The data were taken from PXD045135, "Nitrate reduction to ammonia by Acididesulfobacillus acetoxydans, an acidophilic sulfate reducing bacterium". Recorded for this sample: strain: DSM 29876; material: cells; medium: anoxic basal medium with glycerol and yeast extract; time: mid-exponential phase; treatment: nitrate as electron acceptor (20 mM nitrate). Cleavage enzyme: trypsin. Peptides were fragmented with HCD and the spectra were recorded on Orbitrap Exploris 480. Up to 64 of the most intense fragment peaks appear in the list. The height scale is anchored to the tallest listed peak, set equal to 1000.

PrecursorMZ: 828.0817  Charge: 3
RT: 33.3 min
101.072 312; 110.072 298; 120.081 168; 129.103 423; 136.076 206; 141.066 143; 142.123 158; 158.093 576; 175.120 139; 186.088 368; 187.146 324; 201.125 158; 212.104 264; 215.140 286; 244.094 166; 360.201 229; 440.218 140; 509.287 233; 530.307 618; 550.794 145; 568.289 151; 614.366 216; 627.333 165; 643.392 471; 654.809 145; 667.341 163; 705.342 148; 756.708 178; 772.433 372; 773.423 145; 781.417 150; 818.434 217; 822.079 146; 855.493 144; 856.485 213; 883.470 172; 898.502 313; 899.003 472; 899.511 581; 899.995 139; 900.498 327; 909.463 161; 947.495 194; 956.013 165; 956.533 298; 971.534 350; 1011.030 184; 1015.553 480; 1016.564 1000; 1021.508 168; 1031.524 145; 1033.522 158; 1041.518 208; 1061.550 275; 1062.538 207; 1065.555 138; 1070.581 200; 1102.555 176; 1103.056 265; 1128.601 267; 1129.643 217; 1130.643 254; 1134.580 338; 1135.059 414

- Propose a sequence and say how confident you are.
  - LTPEM(+15.99)EQFKYEVAQEIGIANR, probability 99%

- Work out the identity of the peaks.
  101.072 [Q immonium]; 120.081 [F immonium]; 136.076 [Y immonium]; 158.093 [y1-17]; 175.120 [y1]; 187.146 [a2]; 215.140 [b2]; 360.201 [y3]; 530.307 [y5]; 643.392 [y6]; 756.708 [y19^3]; 772.433 [y7]; 822.079 [parent-18^3]; 883.470 [y15^2]; 900.498 [y8]; 971.534 [y9]; 1021.508 [y17^2]